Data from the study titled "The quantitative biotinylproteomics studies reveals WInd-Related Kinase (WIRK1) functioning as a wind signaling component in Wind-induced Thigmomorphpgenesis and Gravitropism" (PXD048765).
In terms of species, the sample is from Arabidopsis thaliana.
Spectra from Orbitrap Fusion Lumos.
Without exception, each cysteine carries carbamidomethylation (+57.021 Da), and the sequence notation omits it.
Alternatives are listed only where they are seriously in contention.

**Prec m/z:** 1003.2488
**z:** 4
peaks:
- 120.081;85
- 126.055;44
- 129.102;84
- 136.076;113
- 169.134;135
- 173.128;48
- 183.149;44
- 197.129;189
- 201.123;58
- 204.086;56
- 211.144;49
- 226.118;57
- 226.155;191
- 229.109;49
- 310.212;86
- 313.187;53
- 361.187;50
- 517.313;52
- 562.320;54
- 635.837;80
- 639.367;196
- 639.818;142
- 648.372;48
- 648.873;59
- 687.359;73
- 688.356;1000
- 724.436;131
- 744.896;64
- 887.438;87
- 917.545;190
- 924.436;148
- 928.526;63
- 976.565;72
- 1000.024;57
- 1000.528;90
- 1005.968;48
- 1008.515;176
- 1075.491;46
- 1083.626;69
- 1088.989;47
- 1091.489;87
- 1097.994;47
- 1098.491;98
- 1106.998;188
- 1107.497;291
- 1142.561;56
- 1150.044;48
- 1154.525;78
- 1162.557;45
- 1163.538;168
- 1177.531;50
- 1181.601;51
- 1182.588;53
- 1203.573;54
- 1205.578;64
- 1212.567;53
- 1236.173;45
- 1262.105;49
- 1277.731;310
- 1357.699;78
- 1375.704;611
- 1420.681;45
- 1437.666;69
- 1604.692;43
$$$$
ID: no peptide assigned
Observed mass: 4008.966 Da